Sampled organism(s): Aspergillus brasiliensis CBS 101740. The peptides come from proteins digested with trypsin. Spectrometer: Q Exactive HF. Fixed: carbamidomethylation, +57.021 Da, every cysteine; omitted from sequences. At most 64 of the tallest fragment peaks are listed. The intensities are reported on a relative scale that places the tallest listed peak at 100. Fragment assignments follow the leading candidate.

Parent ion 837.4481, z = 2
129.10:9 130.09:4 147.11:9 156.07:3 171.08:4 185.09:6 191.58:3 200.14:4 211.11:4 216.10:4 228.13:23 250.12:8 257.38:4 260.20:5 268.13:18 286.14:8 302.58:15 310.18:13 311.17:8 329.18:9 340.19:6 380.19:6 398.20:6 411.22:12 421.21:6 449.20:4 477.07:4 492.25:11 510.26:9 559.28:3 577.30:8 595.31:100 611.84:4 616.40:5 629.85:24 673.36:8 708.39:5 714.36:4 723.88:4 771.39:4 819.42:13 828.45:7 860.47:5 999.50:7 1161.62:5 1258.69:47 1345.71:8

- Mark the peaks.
  147.11 -> y1 +K | 260.20 -> y2 +L | 616.40 -> y5 +KDI | 860.47 -> y7 +ED | 1161.62 -> y10 +STI | 1258.69 -> y11 +P | 629.85 -> y11++ | 1345.71 -> y12 +S | 673.36 -> y12++ | 723.88 -> y13++ +T | 228.13 -> b2 +LN | 329.18 -> b3 +T | 129.10 -> y1-H2O | 130.09 -> y1-NH3 | 211.11 -> b2-NH3 | 311.17 -> b3-H2O | 398.20 -> b4-H2O | 200.14 -> a2 | 828.45 -> prec-H2O++ | 268.13 -> internal TSP-H2O | 286.14 -> internal TSP

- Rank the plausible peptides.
  LNTSPSTIEDKDILK
Match probability: 99%

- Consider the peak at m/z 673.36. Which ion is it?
  That peak, m/z 673.36, is y12++: the last 12 residues (SPSTIEDKDILK), charge 2+.